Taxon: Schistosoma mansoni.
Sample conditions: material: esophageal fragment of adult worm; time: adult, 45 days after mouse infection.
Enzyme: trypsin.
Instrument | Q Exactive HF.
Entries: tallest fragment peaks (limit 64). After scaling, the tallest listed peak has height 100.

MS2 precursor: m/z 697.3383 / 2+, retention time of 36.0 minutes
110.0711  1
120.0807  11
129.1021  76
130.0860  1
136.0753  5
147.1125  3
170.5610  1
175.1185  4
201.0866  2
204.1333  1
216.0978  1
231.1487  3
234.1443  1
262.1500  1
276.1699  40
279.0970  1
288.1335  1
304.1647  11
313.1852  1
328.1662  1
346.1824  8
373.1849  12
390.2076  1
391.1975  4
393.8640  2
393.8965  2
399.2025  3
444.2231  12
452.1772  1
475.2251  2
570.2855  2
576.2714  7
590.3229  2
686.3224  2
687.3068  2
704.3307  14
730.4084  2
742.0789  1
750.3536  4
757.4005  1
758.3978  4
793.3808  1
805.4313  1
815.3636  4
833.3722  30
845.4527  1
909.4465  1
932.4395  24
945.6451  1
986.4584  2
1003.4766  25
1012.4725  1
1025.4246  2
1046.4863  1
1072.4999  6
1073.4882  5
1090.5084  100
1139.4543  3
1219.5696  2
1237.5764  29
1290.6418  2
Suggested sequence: [+57.0215]-VFSAVEQTEGNR (0.80)
Fragment assignments: 120.0807 -> immonium F, 129.1021 -> a1+, 175.1185 -> y1+, 276.1699 -> a2+, 304.1647 -> b2+, 346.1824 -> y3+, 373.1849 -> b3-H2O+, 391.1975 -> b3+, 444.2231 -> b4-H2O+, 475.2251 -> y4+, 576.2714 -> y5+, 686.3224 -> y6-H2O+, 687.3068 -> y6-NH3+, 704.3307 -> y6+, 815.3636 -> y7-H2O+, 833.3722 -> y7+, 932.4395 -> y8+, 986.4584 -> y9-NH3+, 1003.4766 -> y9+, 1072.4999 -> y10-H2O+, 1073.4882 -> y10-NH3+, 1090.5084 -> y10+, 1237.5764 -> y11+